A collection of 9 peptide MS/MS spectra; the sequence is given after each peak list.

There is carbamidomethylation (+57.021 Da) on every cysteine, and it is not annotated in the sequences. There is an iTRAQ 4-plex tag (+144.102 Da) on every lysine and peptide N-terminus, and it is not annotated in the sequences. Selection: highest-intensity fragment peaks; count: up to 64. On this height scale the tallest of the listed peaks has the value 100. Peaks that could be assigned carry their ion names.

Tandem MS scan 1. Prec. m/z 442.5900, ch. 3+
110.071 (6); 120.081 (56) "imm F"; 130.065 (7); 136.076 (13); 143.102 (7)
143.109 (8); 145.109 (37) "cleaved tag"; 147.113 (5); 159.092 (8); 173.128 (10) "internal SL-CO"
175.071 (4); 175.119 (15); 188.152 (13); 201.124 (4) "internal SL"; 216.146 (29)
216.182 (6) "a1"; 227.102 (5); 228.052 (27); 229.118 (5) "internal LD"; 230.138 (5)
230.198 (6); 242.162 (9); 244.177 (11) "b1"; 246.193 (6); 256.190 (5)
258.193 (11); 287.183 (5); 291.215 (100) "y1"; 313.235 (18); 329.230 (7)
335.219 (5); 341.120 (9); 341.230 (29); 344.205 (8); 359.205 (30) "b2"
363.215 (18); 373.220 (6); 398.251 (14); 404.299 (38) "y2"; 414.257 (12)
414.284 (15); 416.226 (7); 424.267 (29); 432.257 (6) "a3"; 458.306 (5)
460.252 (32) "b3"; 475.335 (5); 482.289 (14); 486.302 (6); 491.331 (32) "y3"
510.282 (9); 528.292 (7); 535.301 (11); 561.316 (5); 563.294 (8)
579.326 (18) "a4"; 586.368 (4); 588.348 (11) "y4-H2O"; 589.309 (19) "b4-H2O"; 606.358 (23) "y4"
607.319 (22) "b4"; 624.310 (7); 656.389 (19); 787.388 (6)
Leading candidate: VDTFLDSLK
Estimated probability: 99%
Formula: C55[13C]6H100N12[15N]2O18 | Precursor error: -0.0 ppm | Matched intensity: 49% | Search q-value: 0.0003 | Organism: Mus musculus

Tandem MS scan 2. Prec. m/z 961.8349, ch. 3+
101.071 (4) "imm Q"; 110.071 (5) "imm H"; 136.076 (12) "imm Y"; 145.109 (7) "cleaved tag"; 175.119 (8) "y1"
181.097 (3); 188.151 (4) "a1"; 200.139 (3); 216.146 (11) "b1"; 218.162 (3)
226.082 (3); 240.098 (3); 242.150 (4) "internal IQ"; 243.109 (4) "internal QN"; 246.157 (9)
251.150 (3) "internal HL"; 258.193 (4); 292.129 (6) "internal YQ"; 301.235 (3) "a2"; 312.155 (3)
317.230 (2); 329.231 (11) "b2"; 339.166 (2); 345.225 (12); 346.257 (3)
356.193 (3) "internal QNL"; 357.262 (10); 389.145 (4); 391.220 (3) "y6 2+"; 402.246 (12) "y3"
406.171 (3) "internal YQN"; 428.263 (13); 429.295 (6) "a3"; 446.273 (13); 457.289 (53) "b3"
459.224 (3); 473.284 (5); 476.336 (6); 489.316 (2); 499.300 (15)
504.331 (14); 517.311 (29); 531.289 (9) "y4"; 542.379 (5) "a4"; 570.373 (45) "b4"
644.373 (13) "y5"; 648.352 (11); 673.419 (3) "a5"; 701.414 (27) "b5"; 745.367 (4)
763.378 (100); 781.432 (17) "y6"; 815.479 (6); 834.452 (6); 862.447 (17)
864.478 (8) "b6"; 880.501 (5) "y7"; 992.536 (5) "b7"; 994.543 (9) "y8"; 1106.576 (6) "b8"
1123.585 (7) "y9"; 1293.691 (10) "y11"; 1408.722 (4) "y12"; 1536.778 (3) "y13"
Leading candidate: AIQIMYQNLQQDGLENVHLEQVR
Estimated probability: 99%
Formula: C122[13C]3H203N36[15N]O39S | Precursor error: -0.1 ppm | Matched intensity: 52% | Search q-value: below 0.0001 | Organism: Mus musculus

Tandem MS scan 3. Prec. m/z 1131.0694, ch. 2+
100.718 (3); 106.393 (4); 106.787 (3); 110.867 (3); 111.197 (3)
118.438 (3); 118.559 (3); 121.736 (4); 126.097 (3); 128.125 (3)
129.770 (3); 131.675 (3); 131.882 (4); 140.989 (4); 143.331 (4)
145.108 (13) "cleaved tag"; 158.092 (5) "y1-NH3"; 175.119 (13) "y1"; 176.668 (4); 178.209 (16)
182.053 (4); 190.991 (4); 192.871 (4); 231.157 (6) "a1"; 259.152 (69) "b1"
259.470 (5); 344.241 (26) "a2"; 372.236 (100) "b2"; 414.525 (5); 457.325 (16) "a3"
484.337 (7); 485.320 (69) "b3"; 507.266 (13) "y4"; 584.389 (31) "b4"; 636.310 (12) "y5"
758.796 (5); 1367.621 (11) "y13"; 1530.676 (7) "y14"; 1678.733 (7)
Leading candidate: NIIVFYGSQTGTAEEFANR
Estimated probability: 99%
Formula: C98[13C]3H153N26[15N]O32 | Precursor error: -0.2 ppm | Matched intensity: 78% | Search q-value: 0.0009 | Organism: Mus musculus

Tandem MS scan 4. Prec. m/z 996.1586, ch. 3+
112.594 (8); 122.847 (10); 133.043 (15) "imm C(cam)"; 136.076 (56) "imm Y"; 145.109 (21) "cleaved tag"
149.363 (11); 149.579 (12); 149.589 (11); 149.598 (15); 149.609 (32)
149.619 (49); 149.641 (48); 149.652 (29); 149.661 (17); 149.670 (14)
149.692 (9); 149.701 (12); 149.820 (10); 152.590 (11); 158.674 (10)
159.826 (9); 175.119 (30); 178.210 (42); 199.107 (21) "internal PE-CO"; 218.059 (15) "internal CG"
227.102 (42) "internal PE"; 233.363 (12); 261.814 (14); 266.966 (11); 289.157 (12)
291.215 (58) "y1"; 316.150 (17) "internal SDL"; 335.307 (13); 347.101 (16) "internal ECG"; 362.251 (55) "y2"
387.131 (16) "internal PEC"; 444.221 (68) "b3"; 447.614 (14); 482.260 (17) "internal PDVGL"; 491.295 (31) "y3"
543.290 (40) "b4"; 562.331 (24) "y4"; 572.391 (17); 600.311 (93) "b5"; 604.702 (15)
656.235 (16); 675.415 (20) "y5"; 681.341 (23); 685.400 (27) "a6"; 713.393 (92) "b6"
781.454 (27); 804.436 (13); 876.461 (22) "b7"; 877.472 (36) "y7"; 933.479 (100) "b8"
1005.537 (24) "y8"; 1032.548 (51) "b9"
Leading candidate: SPDVGLYGVIPECGETYQSDLAEAK
Estimated probability: 99%
Formula: C125[13C]6H204N30[15N]2O45S | Precursor error: +0.6 ppm | Matched intensity: 63% | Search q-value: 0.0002 | Organism: Mus musculus

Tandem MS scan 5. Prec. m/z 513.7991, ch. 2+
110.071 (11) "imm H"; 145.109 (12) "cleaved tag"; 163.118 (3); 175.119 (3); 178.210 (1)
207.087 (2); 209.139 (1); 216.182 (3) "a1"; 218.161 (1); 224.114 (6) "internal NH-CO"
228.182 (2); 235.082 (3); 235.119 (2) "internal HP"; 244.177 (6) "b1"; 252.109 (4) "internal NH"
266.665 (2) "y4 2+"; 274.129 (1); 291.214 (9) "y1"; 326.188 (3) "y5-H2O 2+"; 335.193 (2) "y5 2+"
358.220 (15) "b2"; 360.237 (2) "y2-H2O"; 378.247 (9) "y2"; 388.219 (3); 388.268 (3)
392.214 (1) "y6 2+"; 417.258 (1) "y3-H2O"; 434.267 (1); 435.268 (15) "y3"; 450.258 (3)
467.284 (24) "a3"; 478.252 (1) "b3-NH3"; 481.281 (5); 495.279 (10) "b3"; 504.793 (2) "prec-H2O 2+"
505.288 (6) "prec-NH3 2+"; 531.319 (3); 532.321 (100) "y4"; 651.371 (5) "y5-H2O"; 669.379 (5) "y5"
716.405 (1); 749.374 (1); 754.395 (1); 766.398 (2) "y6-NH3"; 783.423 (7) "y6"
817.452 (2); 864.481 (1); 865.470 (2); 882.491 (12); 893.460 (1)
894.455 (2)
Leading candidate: VNHPGSK
Estimated probability: 99%
Formula: C39[13C]6H75N13[15N]2O12 | Precursor error: -2.4 ppm | Matched intensity: 82% | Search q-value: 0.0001 | Organism: Mus musculus

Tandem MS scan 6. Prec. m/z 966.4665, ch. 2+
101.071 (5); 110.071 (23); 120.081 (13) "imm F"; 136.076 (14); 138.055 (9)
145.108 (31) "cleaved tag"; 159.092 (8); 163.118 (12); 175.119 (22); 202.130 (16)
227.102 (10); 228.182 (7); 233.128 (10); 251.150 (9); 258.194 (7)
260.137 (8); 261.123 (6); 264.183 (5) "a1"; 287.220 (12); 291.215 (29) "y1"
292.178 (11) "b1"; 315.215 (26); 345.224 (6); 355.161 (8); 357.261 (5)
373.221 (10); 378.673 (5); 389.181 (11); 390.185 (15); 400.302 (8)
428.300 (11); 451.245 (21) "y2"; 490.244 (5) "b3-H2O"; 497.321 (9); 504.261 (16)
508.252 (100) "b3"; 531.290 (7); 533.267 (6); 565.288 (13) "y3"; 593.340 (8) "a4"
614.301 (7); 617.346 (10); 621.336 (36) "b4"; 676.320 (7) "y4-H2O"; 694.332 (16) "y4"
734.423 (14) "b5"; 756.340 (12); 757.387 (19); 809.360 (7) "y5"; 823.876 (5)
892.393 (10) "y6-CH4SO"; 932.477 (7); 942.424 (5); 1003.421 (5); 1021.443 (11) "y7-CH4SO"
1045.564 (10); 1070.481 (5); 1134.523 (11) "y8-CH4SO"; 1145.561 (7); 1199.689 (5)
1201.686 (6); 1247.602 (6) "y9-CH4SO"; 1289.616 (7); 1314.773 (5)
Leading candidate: FTDLLLEM[+15.9949]DENCK
Estimated probability: 99%
Formula: C77[13C]6H134N18[15N]2O28S2 | Precursor error: -3.9 ppm | Matched intensity: 45% | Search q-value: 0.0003 | Organism: Mus musculus

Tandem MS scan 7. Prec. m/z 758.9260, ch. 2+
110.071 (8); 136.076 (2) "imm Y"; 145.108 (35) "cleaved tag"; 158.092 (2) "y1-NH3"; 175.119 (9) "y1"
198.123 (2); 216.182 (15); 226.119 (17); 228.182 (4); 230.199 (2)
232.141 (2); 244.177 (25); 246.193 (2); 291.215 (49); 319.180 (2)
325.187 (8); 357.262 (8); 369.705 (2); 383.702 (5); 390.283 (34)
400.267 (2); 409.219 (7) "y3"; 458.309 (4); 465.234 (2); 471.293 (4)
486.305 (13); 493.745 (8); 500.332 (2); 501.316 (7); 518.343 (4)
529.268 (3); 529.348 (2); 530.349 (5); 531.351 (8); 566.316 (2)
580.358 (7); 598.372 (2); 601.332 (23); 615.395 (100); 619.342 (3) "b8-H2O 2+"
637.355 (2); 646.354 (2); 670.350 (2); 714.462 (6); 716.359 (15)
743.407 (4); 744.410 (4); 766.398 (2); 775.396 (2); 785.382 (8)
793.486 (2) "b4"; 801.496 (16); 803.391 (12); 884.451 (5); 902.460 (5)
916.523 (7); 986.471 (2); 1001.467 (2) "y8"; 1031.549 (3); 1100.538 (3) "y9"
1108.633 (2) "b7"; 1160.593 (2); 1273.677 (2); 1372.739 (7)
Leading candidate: KVYNISDFSR
Estimated probability: 90%
Formula: C63[13C]6H109N17[15N]2O19 | Precursor error: +5.6 ppm | Matched intensity: 12% | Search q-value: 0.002 | Organism: Mus musculus

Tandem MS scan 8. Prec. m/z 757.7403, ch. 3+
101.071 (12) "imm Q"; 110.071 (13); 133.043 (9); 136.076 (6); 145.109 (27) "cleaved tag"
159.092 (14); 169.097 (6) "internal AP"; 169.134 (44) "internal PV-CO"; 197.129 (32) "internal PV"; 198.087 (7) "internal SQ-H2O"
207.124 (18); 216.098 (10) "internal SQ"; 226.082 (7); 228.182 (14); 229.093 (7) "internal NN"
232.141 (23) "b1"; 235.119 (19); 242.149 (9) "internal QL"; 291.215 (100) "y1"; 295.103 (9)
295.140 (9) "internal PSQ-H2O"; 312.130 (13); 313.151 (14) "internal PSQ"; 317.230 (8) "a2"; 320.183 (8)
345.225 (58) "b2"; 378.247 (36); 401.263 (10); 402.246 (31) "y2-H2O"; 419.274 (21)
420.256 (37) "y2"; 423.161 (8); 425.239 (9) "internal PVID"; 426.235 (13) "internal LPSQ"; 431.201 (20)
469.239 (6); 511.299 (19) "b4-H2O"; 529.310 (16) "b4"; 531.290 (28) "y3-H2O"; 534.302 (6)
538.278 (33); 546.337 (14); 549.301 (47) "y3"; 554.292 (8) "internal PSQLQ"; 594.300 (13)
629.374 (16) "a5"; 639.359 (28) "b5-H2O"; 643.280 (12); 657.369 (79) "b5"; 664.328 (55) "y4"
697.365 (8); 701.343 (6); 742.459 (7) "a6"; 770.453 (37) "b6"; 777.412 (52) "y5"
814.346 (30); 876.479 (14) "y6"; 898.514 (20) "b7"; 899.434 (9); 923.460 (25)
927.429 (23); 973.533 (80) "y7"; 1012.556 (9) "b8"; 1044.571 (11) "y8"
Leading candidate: SLPSQLQNNTAPVIDEEK
Estimated probability: 99%
Formula: C92[13C]6H163N25[15N]2O34 | Precursor error: -0.3 ppm | Matched intensity: 71% | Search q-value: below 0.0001 | Organism: Mus musculus

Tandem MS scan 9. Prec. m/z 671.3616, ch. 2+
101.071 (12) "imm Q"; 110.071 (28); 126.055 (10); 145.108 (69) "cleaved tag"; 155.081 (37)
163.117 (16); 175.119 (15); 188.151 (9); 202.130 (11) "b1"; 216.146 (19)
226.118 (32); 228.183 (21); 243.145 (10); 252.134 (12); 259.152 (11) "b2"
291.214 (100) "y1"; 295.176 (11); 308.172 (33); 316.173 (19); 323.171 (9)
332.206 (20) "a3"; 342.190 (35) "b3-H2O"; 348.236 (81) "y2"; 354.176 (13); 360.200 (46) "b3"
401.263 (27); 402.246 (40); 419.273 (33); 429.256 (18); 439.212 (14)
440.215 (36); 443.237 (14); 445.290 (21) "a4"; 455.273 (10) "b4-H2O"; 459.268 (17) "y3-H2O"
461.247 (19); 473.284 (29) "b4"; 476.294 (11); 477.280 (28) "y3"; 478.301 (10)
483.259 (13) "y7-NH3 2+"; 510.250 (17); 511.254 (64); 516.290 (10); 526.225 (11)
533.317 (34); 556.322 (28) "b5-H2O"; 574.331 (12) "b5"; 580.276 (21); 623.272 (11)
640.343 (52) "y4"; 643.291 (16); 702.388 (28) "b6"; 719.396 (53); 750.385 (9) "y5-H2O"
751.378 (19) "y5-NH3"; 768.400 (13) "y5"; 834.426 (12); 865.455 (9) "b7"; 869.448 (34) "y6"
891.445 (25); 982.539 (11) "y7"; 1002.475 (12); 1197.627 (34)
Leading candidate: GGTLTQYEGK
Estimated probability: 90%
Formula: C53[13C]6H96N14[15N]2O19 | Precursor error: -6.9 ppm | Matched intensity: 46% | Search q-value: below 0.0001 | Organism: Mus musculus

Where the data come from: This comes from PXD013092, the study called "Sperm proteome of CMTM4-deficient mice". In terms of species, the sample is from Mus musculus. Sample conditions: material: sperm; itraq mix: Cmtm4 knockout and wild type. The protein sample was treated with trypsin for digestion. Instrument for these spectra: Q Exactive.